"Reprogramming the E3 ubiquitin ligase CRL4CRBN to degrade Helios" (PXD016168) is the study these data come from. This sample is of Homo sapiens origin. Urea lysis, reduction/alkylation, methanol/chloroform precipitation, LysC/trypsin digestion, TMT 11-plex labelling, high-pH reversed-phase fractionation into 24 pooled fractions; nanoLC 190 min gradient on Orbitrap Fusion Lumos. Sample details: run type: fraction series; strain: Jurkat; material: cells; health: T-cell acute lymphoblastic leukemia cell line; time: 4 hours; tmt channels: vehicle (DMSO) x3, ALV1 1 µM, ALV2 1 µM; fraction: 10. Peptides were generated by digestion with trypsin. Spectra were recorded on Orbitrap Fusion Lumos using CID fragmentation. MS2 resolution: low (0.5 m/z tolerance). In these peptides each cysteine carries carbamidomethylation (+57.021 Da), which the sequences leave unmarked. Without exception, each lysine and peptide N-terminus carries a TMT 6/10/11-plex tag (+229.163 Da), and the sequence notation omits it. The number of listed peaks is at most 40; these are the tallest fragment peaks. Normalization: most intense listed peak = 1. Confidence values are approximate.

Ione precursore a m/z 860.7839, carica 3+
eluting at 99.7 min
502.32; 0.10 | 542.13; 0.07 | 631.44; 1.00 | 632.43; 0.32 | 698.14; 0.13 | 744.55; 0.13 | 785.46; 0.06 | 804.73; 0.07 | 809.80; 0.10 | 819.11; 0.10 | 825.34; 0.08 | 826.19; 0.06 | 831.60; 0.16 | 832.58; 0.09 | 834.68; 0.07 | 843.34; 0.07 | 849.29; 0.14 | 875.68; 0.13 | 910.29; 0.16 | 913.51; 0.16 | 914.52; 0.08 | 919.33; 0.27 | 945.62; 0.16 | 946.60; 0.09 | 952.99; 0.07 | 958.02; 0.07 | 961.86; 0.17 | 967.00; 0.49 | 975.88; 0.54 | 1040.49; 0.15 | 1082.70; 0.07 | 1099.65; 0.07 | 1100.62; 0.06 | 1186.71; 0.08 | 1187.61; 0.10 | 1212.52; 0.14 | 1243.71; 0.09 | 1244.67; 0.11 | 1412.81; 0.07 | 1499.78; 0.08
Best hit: SNAPWQWSGPASHNSLPASK, 0.99
Modifications: only the fixed ones | Elemental formula: C110[13C]8H176N30[15N]2O33 | Precursor error: +0.5 ppm | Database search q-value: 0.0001 | Protein: Signal-induced proliferation-associated 1-like protein 3 (SIPA1L3, O60292) | Taxon: Homo sapiens | Stretches of unproven order: S1-A3, P4-W5, P10-S12, P17-K20
Marked peaks: y4 631.44, y5 744.55, y6 831.60, y7 945.62, y8 1082.70, y8²⁺ 542.13, y12²⁺ 698.14, y14²⁺ 834.68, y17²⁺ 1040.49, b3 502.32, b5 785.46, b6 913.51, b7 1099.65, b8 1186.71, b9 1243.71, b14²⁺ 875.68, b15²⁺ 919.33, b16²⁺ 975.88, y4+i 632.43, y6+i 832.58, b6+i 914.52, y7+i 946.60, b7+i 1100.62